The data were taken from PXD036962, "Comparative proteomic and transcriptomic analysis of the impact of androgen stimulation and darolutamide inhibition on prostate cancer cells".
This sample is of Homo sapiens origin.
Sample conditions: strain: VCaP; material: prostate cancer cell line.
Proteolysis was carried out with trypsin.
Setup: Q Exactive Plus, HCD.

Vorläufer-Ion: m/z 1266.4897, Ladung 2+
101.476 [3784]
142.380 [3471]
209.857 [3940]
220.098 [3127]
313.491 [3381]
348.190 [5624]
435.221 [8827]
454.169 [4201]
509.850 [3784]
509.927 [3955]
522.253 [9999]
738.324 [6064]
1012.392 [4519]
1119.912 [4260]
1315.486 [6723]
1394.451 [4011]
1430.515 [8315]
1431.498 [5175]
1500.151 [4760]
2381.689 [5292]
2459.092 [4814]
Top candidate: GGGAGGNSDSDNLDSTDC(cam)NSESSSGGK (prob. 0.90)
Modified residues: carbamidomethylation on C18 | Molecular formula: C92H146N32O50S | Theoretical neutral mass: 2530.9586 Da | Precursor mass error: +2.5 ppm | Matched intensity: 50% | Bonds covered: 7 of 26 | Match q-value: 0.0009 | From protein: Ankyrin repeat and KH domain-containing protein 1 (ANKHD1, Q8IWZ3) | Position in protein: 1584-1610 | Species: Homo sapiens
Identified fragments:
101.476 [3784] "?"
142.380 [3471] "?"
209.857 [3940] "?"
220.098 [3127] "?"
313.491 [3381] "?"
348.190 [5624] "y4"
435.221 [8827] "y5"
454.169 [4201] "b7-NH3"
509.850 [3784] "?"
509.927 [3955] "?"
522.253 [9999] "y6"
738.324 [6064] "y8"
1012.392 [4519] "y10"
1119.912 [4260] "?"
1315.486 [6723] "y13"
1394.451 [4011] "?"
1430.515 [8315] "y14"
1431.498 [5175] "?"
1500.151 [4760] "?"
2381.689 [5292] "?"
2459.092 [4814] "?"